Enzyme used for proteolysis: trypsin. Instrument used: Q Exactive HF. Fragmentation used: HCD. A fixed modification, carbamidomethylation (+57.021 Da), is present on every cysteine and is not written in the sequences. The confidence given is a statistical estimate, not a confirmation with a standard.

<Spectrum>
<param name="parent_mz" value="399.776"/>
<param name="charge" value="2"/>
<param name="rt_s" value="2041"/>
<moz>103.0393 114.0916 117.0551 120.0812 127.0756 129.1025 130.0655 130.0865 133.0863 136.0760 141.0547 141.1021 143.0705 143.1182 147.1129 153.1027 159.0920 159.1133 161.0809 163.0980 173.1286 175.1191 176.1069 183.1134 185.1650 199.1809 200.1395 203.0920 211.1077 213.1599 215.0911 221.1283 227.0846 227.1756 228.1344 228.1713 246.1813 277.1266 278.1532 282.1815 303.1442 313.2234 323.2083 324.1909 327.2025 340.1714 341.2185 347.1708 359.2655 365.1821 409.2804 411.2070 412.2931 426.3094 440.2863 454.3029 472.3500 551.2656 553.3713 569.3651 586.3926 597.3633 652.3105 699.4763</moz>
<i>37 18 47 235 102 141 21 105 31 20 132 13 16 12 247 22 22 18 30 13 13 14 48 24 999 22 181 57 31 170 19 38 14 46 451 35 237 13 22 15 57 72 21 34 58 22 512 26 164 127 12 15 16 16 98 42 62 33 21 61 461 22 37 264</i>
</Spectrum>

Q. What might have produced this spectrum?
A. VINLLVK (0.99)

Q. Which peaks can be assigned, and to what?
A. y1-H2O (129.1025), y1-NH3 (130.0865), y1 (147.1129), a2 (185.1650), int LL-CO (199.1809), int IN-CO (200.1395), b2 (213.1599), int LL (227.1756), int IN (228.1344), y2-H2O (228.1713), y2 (246.1813), b3 (327.2025), int INL (341.2185), y3 (359.2655), a4 (412.2931), b4 (440.2863), int INLL (454.3029), y4 (472.3500), b5 (553.3713), y5-NH3 (569.3651), y5 (586.3926), y6 (699.4763)